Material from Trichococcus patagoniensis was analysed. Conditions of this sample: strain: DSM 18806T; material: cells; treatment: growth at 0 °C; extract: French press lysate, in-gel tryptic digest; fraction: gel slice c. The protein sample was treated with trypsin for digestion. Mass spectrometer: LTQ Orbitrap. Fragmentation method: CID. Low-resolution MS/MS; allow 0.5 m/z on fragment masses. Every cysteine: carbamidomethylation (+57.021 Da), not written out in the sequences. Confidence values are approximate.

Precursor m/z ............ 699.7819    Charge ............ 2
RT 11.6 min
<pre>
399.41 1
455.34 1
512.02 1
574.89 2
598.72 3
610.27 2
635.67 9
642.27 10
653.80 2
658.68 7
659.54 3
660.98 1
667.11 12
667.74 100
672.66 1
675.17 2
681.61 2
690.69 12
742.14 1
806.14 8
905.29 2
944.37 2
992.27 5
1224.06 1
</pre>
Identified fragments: {"y10^2": 598.72, "y11^2": 642.27, "y5": 675.17, "parent-H2O^2": 690.69, "y6": 806.14, "y7": 905.29, "y8": 992.27}
Best candidate: DSGM(+15.99)SVMEM(+15.99)SHR (0.60); DSGM(+15.99)SVM(+15.99)EMSHR (0.35)
The fragments leave the site open.
Source protein: Phosphoserine aminotransferase (serC, A0A2T5IN74); Species: Trichococcus patagoniensis; Measured neutral mass: 1397.549 Da